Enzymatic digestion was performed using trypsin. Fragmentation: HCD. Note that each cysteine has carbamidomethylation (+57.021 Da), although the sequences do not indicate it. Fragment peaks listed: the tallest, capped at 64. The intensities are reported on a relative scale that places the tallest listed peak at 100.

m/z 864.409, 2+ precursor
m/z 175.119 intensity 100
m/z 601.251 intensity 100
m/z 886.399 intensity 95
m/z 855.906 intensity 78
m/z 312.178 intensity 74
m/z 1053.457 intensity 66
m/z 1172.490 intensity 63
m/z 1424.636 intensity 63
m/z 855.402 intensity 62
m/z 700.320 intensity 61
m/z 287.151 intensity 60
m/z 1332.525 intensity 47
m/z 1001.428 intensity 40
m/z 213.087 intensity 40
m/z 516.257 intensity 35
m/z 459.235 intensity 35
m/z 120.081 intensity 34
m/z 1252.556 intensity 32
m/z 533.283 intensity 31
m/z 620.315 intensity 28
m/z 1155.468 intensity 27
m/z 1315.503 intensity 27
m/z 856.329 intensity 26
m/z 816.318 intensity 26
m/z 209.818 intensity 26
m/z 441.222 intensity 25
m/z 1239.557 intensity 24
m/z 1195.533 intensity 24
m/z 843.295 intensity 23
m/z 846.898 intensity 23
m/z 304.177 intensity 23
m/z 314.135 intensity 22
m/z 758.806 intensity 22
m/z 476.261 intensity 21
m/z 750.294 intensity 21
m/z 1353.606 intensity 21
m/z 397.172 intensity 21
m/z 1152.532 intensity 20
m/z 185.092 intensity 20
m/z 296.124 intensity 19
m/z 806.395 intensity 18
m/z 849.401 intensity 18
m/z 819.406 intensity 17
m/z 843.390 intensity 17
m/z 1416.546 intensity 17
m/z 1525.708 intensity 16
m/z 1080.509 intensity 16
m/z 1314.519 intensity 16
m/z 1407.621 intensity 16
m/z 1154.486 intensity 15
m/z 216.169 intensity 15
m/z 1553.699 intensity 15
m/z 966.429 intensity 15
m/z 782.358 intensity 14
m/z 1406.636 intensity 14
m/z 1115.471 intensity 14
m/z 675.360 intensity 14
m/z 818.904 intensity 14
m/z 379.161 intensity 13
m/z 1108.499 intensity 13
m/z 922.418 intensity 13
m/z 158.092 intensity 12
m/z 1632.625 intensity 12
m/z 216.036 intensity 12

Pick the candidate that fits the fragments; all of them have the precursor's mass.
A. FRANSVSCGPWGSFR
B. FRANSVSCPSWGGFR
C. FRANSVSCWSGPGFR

FRANSVSCWSGPGFR (C). Ion types: b and y; matched: 13 for A, 13 for B and 19 for C.

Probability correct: 0.99
Peak assignments: y1+ = 175.119 | y4+ = 476.261 | y5+ = 533.283 | y6+ = 620.315 | y7+ = 806.395 | y8+ = 966.429 | y9+ = 1053.457 | y10+ = 1152.532 | y11+ = 1239.557 | y12+ = 1353.606 | y13+ = 1424.636 | b2+ = 304.177 | b6+ = 675.360 | b8+ = 922.418 | b9+ = 1108.499 | b10+ = 1195.533 | b11+ = 1252.556 | b13+ = 1406.636 | b14+ = 1553.699 | y1-NH3+ = 158.092 | y4-NH3+ = 459.235 | y5-NH3+ = 516.257 | y13-NH3+ = 1407.621 | y14-NH3++ = 782.358 | b2-NH3+ = 287.151 | a9+ = 1080.509 | a14+ = 1525.708 | p-H2O++ = 855.402 | immonium F = 120.081 | p-H2O++ M+1 = 855.906